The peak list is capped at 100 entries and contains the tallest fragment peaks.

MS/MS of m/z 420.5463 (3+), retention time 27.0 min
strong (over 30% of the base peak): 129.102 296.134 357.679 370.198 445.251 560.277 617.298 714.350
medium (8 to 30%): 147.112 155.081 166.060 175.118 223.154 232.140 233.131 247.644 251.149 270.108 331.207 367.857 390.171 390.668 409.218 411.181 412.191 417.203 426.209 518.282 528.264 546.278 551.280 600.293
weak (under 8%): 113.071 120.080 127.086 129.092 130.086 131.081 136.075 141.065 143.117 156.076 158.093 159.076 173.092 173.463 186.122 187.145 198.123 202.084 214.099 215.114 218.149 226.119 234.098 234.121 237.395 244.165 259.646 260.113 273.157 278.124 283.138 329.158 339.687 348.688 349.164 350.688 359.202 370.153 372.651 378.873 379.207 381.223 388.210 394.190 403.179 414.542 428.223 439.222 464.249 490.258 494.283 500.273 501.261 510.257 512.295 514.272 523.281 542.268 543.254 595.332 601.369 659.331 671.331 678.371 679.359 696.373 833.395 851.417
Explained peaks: 175.118 = y1, 232.140 = y2, 331.207 = y3, 445.251 = y4, 560.277 = y5, 617.298 = y6, 714.350 = y7, 357.679 = y7^2, 851.417 = y8, 426.209 = y8^2, 551.280 = y10^2, 367.857 = y10^3, 159.076 = b2, 296.134 = b3, 409.218 = b4, 546.278 = b5, 543.254 = b11^2, 158.093 = y1-NH3, 215.114 = y2-NH3, 428.223 = y4-NH3, 349.164 = y7-NH3^2, 141.065 = b2-H2O, 278.124 = b3-H2O, 528.264 = b5-H2O, 131.081 = a2, 381.223 = a4, 518.282 = a5, 414.542 = precursor-H2O^3, 127.086 = PG-CO internal, 155.081 = PG internal, 223.154 = HI-CO internal, 251.149 = HI internal, 270.108 = PGN(+0.98) internal, 388.210 = HIH internal
Sequence: GTHIHPGN(+0.98)NVGR 98%
Modified residues: deamidation on N8
Formula: C52H82N20O17
Mass error: +0.3 ppm
Intensity explained: 58%
Bonds covered: 10 of 11
Species: Enterocloster hominis

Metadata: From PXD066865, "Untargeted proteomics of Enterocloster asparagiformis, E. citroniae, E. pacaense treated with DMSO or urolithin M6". Conditions of this sample: material: cell lysate; treatment: vehicle (DMSO); time: 4 h. Digestion enzyme: trypsin. The spectra were recorded on Orbitrap Fusion.